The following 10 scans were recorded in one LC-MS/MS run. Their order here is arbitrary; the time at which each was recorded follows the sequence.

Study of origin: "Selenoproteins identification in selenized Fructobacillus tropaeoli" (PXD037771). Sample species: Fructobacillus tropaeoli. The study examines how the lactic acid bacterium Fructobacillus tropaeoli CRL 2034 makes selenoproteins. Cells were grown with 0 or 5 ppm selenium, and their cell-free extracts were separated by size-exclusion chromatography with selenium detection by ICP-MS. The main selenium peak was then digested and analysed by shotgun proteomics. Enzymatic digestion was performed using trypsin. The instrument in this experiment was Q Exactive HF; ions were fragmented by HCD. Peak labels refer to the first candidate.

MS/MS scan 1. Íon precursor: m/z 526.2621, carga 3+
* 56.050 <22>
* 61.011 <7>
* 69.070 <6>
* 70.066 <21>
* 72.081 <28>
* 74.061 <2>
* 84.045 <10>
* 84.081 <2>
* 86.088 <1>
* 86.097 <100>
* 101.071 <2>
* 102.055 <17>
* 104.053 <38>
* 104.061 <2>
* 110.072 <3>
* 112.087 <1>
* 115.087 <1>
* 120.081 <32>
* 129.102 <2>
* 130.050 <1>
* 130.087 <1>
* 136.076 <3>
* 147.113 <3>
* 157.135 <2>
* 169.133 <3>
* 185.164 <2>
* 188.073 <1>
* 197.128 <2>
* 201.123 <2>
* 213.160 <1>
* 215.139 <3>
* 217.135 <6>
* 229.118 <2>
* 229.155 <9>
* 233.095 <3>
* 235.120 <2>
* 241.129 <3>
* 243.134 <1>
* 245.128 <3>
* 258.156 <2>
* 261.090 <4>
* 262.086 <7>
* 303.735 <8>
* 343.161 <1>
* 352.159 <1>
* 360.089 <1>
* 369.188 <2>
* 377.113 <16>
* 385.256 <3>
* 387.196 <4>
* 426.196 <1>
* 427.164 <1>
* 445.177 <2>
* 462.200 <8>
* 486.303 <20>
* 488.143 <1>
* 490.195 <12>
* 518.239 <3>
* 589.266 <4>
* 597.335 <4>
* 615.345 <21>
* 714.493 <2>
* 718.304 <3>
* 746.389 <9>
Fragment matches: 229.155 = y2 | 385.256 = y3 | 486.303 = y4 | 615.345 = y5 | 746.389 = y6 | 262.086 = b2 | 377.113 = b3 | 490.195 = b4 | 589.266 = b5 | 718.304 = b6 | 597.335 = y5-H2O | 360.089 = b3-NH3 | 426.196 = b4-CH4SO | 462.200 = a4 | 185.164 = IV-CO internal | 201.123 = DI-CO internal | 213.160 = IV internal | 215.139 = EI-CO internal | 229.118 = DI internal | 233.095 = ME-CO internal | 243.134 = EI internal | 258.156 = TR internal | 261.090 = ME internal | 343.161 = NDI internal | 369.188 = ETR-H2O internal | 387.196 = ETR internal | 518.239 = METR internal | 70.066 = immonium P | 72.081 = immonium V | 74.061 = immonium T | 84.045 = immonium E-H2O | 86.097 = immonium L/I | 102.055 = immonium E | 104.053 = immonium M | 112.087 = immonium R-NH3
Ranking:
* M[+15.9949]NDIVEIMETRPL (99%)
Eluted at 60.9 min

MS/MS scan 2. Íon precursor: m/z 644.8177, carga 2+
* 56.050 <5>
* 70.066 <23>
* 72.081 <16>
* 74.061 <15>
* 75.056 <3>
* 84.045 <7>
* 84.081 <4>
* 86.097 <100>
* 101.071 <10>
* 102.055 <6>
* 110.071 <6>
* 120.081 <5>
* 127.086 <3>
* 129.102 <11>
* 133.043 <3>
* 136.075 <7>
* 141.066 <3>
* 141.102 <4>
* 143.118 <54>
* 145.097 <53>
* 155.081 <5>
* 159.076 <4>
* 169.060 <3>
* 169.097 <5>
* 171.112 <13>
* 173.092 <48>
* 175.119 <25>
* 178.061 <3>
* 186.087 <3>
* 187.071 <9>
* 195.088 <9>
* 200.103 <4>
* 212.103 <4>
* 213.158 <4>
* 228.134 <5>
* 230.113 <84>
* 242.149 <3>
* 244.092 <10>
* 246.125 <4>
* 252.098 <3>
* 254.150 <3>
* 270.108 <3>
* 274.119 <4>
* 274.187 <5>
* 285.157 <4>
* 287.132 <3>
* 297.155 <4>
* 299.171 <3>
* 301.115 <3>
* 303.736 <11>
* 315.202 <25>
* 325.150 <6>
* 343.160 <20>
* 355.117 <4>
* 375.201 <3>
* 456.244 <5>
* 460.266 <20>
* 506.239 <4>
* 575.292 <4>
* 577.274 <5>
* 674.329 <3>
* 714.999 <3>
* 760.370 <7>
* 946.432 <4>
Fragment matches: 175.119 = y1 | 274.187 = y2 | 460.266 = y3 | 575.292 = y4 | 760.370 = y6 | 946.432 = y8 | 173.092 = b2 | 230.113 = b3 | 155.081 = b2-H2O | 212.103 = b3-H2O | 74.061 = a1 | 145.097 = a2 | 143.118 = GI-CO internal | 159.076 = GE-CO internal | 169.060 = GE-H2O internal | 171.112 = GI internal | 186.087 = NA internal | 187.071 = GE internal | 228.134 = GIG internal | 242.149 = AGI internal | 244.092 = EN internal | 299.171 = AGIG internal | 301.115 = GEN internal | 72.081 = immonium V | 84.045 = immonium E-H2O | 86.097 = immonium L/I | 102.055 = immonium E
Ranking:
* TAGIGENADWVR (99%)
Eluted at 42.3 min

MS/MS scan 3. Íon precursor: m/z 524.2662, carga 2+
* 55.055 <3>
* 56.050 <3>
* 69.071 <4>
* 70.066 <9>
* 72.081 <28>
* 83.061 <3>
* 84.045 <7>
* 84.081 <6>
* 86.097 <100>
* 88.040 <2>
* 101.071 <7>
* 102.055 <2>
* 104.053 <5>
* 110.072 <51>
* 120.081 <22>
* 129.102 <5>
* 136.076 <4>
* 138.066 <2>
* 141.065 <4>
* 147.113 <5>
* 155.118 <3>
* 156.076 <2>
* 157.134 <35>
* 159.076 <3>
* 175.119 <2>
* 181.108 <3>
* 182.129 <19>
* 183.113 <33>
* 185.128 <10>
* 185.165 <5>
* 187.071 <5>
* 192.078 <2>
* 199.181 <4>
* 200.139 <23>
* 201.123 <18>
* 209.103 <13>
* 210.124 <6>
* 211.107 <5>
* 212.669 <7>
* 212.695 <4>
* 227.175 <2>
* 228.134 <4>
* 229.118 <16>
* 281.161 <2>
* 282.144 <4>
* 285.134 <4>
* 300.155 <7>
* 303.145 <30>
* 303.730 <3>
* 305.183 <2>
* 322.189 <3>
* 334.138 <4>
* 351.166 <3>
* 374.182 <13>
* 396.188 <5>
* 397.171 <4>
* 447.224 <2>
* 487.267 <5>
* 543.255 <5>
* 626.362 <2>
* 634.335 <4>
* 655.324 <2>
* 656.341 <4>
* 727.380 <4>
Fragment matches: 303.145 = y2 | 374.182 = y3 | 487.267 = y4 | 634.335 = y5 | 228.134 = b2 | 285.134 = y2-H2O | 210.124 = b2-H2O | 211.107 = b2-NH3 | 281.161 = b3-H2O | 282.144 = b3-NH3 | 396.188 = b4-H2O | 397.171 = b4-NH3 | 543.255 = b5-H2O | 656.341 = b6-H2O | 727.380 = b7-H2O | 101.071 = a1 | 200.139 = a2 | 157.134 = IA-CO internal | 159.076 = AD-CO internal | 181.108 = AH-CO internal | 185.128 = IA internal | 187.071 = AD internal | 209.103 = AH internal | 322.189 = IAH internal | 334.138 = ADF internal | 447.224 = ADFI internal | 72.081 = immonium V | 84.045 = immonium Q-NH3 | 86.097 = immonium L/I | 88.040 = immonium D | 110.072 = immonium H | 120.081 = immonium F
Ranking:
* QVADFIAHF (99%)
Eluted at 58.3 min

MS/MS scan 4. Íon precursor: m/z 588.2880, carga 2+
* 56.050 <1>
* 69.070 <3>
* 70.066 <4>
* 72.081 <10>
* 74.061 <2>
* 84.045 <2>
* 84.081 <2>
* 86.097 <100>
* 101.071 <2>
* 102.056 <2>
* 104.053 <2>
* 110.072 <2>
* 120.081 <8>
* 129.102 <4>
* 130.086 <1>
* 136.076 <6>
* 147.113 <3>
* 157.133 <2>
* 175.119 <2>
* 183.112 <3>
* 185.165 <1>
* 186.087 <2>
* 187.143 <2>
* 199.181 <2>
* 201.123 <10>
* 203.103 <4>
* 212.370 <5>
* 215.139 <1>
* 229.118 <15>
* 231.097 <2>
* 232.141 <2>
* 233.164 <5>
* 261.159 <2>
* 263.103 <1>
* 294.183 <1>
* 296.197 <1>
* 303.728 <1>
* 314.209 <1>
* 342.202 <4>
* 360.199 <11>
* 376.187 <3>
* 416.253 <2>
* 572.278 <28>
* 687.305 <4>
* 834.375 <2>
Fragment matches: 175.119 = y1 | 232.141 = y2 | 360.199 = y3 | 572.278 = y5 | 687.305 = y6 | 834.375 = y7 | 229.118 = b2 | 342.202 = b3 | 201.123 = a2 | 314.209 = a3 | 186.087 = QG internal | 233.164 = IF-CO internal | 261.159 = IF internal | 263.103 = FD internal | 376.187 = DIF internal | 70.066 = immonium P | 84.045 = immonium Q-NH3 | 86.097 = immonium L/I | 101.071 = immonium Q | 120.081 = immonium F
Ranking:
* LDIFDPDQGR (99%)
Eluted at 51.1 min

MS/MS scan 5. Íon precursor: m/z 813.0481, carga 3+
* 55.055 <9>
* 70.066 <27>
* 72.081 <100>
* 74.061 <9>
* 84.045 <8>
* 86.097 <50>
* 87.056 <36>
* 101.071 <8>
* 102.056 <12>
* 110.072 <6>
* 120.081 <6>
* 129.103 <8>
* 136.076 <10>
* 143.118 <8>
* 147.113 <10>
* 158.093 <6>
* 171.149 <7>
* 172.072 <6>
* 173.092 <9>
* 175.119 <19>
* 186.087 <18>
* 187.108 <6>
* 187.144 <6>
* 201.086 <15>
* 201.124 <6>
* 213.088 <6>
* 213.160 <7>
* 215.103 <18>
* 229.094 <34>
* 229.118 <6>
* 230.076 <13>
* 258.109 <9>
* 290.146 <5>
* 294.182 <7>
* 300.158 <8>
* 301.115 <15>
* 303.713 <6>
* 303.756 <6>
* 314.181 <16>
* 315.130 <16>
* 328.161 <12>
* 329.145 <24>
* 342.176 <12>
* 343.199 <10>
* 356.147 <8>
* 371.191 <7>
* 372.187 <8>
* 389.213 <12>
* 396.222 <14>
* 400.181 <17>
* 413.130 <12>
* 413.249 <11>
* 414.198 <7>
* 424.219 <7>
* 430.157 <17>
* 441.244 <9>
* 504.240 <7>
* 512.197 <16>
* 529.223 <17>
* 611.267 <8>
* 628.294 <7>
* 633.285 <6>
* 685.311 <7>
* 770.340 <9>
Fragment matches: 175.119 = y1 | 290.146 = y2 | 389.213 = y3 | 504.240 = y4 | 633.285 = y5 | 770.340 = y6 | 685.311 = y11 2+ | 215.103 = b2 | 329.145 = b3 | 400.181 = b4 | 529.223 = b5 | 628.294 = b6 | 158.093 = y1-NH3 | 372.187 = y3-NH3 | 512.197 = b5-NH3 | 611.267 = b6-NH3 | 187.108 = a2 | 172.072 = GN internal | 173.092 = AE-CO internal | 186.087 = NA internal | 201.086 = AE internal | 201.124 = EV-CO internal | 229.094 = GGN internal | 229.118 = EV internal | 230.076 = DN internal | 300.158 = AEV internal | 301.115 = DNA internal | 315.130 = NAE internal | 328.161 = VGGN internal | 342.176 = GGNL internal | 356.147 = PEE internal | 414.198 = NAEV internal | 430.157 = DNAE internal | 70.066 = immonium P | 72.081 = immonium V | 84.045 = immonium E-H2O | 86.097 = immonium L/I | 87.056 = immonium N | 102.056 = immonium E | 110.072 = immonium H
Ranking:
* VDNAEVVGGNLPEEMIHEDVDR (99%)
Eluted at 52.2 min

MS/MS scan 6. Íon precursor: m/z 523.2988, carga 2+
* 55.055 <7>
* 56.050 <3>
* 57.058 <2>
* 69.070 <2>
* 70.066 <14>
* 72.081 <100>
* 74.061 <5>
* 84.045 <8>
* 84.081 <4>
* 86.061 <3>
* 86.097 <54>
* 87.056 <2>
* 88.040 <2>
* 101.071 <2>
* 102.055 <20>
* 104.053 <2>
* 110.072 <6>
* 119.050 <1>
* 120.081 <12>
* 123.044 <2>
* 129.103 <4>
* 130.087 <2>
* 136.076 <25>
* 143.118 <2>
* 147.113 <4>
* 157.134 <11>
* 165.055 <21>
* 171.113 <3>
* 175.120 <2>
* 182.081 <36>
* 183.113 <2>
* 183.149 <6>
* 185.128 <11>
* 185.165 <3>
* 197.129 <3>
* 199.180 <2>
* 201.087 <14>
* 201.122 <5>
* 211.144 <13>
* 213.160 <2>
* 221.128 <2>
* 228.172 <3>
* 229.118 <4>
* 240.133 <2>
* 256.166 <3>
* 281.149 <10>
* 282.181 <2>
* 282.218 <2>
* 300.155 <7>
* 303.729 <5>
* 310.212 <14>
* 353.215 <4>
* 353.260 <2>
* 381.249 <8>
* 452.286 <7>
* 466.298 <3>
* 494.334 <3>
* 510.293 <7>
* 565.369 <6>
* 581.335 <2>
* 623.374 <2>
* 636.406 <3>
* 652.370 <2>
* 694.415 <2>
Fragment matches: 182.081 = y1 | 281.149 = y2 | 185.128 = b2 | 256.166 = b3 | 353.215 = b4 | 466.298 = b5 | 565.369 = b6 | 636.406 = b7 | 157.134 = a2 | 228.172 = a3 | 143.118 = VA-CO internal | 171.113 = VA internal | 183.149 = PL-CO internal | 185.165 = LV-CO internal | 201.087 = AE internal | 201.122 = EV-CO internal | 211.144 = PL internal | 213.160 = LV internal | 229.118 = EV internal | 240.133 = AAP internal | 282.181 = APL internal | 300.155 = VAE internal | 310.212 = PLV internal | 381.249 = APLV internal | 510.293 = PLVAE internal | 70.066 = immonium P | 72.081 = immonium V | 84.045 = immonium E-H2O | 86.097 = immonium L/I | 102.055 = immonium E | 136.076 = immonium Y
Ranking:
* IAAPLVAEVY (99%)
Eluted at 62.1 min

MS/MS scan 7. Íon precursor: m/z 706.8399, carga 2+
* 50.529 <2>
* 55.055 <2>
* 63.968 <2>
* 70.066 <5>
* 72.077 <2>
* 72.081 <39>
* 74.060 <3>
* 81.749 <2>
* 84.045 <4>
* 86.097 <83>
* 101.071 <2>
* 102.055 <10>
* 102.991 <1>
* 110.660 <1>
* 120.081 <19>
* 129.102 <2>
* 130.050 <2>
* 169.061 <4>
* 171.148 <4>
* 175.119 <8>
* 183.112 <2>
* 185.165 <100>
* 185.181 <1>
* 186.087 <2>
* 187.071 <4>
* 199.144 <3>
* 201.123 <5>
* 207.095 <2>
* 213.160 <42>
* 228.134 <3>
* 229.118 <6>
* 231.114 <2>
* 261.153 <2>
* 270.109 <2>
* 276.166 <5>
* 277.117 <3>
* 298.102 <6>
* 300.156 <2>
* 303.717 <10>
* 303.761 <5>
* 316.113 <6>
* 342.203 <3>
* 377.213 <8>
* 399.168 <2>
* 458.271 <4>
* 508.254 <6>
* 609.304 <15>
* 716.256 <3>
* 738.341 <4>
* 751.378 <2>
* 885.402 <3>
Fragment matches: 175.119 = y1 | 276.166 = y2 | 377.213 = y3 | 508.254 = y4 | 609.304 = y5 | 738.341 = y6 | 885.402 = y7 | 213.160 = b2 | 342.203 = b3 | 185.165 = a2 | 169.061 = EG-H2O internal | 187.071 = EG internal | 201.123 = VE-CO internal | 229.118 = VE internal | 277.117 = EF internal | 298.102 = EGE-H2O internal | 316.113 = EGE internal | 72.081 = immonium V | 74.060 = immonium T | 84.045 = immonium E-H2O | 86.097 = immonium L/I | 102.055 = immonium E | 120.081 = immonium F
Ranking:
* LVEGEFETMTTR (99%)
Eluted at 44.6 min

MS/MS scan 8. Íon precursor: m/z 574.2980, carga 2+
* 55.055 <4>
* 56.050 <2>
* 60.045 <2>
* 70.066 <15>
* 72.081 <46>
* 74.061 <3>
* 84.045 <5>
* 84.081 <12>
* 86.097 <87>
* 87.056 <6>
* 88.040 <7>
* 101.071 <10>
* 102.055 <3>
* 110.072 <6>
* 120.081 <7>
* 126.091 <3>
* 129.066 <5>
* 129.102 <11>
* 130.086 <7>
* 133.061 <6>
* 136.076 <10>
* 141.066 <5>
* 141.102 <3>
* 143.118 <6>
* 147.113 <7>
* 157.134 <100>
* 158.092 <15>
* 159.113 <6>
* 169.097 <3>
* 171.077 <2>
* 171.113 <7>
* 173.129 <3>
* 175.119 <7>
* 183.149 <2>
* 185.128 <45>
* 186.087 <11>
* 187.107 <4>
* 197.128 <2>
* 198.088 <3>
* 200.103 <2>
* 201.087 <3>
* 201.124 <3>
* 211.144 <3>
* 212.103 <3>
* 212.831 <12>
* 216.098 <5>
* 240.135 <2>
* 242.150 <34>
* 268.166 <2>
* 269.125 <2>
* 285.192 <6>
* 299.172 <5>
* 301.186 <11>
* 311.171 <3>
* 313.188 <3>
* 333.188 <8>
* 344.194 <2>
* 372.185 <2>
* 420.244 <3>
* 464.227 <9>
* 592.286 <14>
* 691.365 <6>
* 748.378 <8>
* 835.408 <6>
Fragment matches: 175.119 = y1 | 333.188 = y3 | 464.227 = y4 | 592.286 = y5 | 748.378 = y7 | 835.408 = y8 | 185.128 = b2 | 242.150 = b3 | 313.188 = b4 | 158.092 = y1-NH3 | 157.134 = a2 | 285.192 = a4 | 129.066 = GA internal | 143.118 = LG-CO internal | 171.113 = LG internal | 198.088 = GAS-H2O internal | 216.098 = GAS internal | 372.185 = SGVQ internal | 60.045 = immonium S | 72.081 = immonium V | 74.061 = immonium T | 84.045 = immonium Q-NH3 | 86.097 = immonium L/I | 101.071 = immonium Q
Ranking:
* ALGASGVQMGTR (99%)
Eluted at 33.9 min

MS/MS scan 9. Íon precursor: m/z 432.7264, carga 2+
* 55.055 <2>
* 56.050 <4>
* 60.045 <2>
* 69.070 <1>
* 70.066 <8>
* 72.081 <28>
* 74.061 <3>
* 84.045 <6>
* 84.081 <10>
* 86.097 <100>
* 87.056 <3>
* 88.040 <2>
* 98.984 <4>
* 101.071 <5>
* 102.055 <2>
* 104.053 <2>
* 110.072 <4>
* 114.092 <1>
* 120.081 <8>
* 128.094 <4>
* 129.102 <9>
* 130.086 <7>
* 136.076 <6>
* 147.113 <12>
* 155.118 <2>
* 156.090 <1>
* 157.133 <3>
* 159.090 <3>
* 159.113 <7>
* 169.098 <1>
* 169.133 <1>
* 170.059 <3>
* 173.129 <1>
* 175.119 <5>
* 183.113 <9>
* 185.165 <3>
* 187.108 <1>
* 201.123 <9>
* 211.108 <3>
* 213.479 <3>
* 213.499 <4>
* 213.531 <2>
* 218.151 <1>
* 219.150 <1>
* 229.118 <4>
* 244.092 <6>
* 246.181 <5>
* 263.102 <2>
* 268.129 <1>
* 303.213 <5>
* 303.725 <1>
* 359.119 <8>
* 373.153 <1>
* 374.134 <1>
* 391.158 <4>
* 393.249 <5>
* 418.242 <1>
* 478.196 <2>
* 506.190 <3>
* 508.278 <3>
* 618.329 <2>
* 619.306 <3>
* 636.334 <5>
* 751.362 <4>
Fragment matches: 147.113 = y1 | 246.181 = y2 | 393.249 = y3 | 508.278 = y4 | 636.334 = y5 | 751.362 = y6 | 229.118 = b2 | 129.102 = y1-H2O | 130.086 = y1-NH3 | 618.329 = y5-H2O | 619.306 = y5-NH3 | 211.108 = b2-H2O | 201.123 = a2 | 244.092 = DQ internal | 263.102 = DF internal | 359.119 = DQD internal | 391.158 = QDF internal | 506.190 = DQDF internal | 72.081 = immonium V | 84.045 = immonium Q-NH3 | 84.081 = immonium K-NH3 | 86.097 = immonium L/I | 88.040 = immonium D | 101.071 = immonium Q | 120.081 = immonium F
Ranking:
* LDQDFVK (99%)
Eluted at 34.9 min

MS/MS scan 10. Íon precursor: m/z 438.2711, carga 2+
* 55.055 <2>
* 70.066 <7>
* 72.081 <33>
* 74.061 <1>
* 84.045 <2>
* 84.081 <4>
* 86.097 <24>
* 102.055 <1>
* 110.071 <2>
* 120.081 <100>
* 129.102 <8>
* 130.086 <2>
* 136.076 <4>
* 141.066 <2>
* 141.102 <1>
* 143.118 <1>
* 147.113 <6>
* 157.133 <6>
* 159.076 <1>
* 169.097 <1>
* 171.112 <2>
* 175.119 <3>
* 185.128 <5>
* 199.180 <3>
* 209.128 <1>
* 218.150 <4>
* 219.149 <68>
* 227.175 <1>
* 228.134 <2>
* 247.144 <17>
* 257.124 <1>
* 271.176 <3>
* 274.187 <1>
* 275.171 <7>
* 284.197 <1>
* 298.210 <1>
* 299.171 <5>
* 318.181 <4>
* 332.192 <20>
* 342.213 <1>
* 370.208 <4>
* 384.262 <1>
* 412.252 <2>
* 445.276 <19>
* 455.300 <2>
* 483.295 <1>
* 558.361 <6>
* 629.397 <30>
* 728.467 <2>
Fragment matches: 147.113 = y1 | 218.150 = y2 | 275.171 = y3 | 332.192 = y4 | 445.276 = y5 | 558.361 = y6 | 629.397 = y7 | 728.467 = y8 | 247.144 = b2 | 318.181 = b3 | 129.102 = y1-H2O | 130.086 = y1-NH3 | 219.149 = a2 | 143.118 = VA-CO internal | 157.133 = AI-CO internal | 171.112 = VA internal | 185.128 = AI internal | 199.180 = II-CO internal | 227.175 = II internal | 228.134 = IGG internal | 284.197 = VAI internal | 298.210 = AII internal | 299.171 = IGGA internal | 72.081 = immonium V | 84.081 = immonium K-NH3 | 86.097 = immonium L/I | 120.081 = immonium F
Ranking:
* FVAIIGGAK (99%)
Eluted at 44.5 min